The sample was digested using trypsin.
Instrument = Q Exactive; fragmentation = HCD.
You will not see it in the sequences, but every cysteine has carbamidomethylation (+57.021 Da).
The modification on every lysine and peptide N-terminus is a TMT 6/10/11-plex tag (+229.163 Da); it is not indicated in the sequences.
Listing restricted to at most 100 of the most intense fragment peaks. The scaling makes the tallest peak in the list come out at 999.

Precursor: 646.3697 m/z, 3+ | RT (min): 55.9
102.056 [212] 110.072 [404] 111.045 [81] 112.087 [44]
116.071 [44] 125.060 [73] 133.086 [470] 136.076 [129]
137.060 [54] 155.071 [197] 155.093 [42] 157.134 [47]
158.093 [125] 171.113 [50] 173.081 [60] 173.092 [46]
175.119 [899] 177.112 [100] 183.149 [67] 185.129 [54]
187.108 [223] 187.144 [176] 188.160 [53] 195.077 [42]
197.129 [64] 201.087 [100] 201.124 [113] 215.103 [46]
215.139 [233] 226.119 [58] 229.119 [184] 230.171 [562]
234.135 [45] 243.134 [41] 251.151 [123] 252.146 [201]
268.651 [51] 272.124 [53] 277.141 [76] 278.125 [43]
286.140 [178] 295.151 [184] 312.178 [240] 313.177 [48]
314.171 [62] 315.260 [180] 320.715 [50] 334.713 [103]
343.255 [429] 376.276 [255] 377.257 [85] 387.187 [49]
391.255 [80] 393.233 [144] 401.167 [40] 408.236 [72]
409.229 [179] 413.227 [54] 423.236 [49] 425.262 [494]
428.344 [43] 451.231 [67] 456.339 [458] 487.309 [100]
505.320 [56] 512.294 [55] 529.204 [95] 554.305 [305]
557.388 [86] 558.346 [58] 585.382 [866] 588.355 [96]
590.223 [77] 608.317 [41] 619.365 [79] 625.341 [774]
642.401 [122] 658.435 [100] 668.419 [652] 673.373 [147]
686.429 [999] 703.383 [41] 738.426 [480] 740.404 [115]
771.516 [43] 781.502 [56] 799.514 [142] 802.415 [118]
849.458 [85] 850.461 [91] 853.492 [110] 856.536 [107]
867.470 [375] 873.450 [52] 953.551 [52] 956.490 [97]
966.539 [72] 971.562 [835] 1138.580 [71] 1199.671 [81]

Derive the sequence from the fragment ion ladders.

The precursor at m/z 646.3697, charge 3+, has a neutral mass of 1936.087 Da.

Series: y; read from: C-terminus; start: water plus a proton (19.018):
y1 175.119: +156.101 = R
y2 312.178: +137.059 = H
y3 425.262: +113.084 = L/I
y4 554.305: +129.043 = E
y5 625.341: +71.036 = A
y6 738.426: +113.085 = L/I
y7 867.470: +129.044 = E
y8 966.539: +99.069 = V
y10 1138.580: +172.041 = possibly D + G (order not shown)
From the final y ion to the full peptide (MH+): 798.51 = an unresolved gap

b series read N-terminus first; origin at a proton (1.007):
b1 343.255: +342.248 = L/I with the terminal +229.16
b2 456.339: +113.084 = L/I
b3 585.382: +129.043 = E
b4 686.429: +101.047 = T
b5 799.514: +113.085 = L/I
b6 856.536: +57.022 = G
b7 971.562: +115.026 = D
b9 1199.671: +228.109 = possibly D + L/I, or E + V, or M + P (order not shown)

The spectrum matches LLETLGDVEIAELHR, whose calculated mass is 1936.083 Da. The ladders do not distinguish L from I.

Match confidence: 0.99
Fragment assignments:
imm(E): 102.056
imm(H): 110.072
imm(R-NH3): 112.087
internal IA-CO: 157.134
y1-NH3+: 158.093
internal LG: 171.113
internal AE-CO: 173.092
y1+: 175.119
internal IA: 185.129
internal DV-CO: 187.108
internal TL-CO: 187.144
internal TL-H2O: 197.129
internal AE: 201.087
internal VE-CO: 201.124
internal DV: 215.103
internal TL: 215.139
internal VE: 229.119
tag ion: 230.171
internal LE: 243.134
internal LH: 251.151
y4-H2O++: 268.651
internal GDV: 272.124
internal LGD: 286.140
y2-NH3+: 295.151
y2+: 312.178
y5++: 313.177
internal EIA: 314.171
a1+: 315.260
b1+: 343.255
internal TLGD: 387.187
internal GDVE: 401.167
y3-NH3+: 408.236
y3+: 425.262
a2+: 428.344
internal AELH: 451.231
b2+: 456.339
y4+: 554.305
a3+: 557.388
b3+: 585.382
y5-NH3+: 608.317
y5+: 625.341
a4+: 658.435
b4-H2O+: 668.419
b4+: 686.429
y6+: 738.426
a5+: 771.516
b5-H2O+: 781.502
b5+: 799.514
y7-H2O+: 849.458
y7-H2O+ isotope: 850.461
b6+: 856.536
y7+: 867.470
b7-H2O+: 953.551
y8+: 966.539
b7+: 971.562
y10+: 1138.580
b9+: 1199.671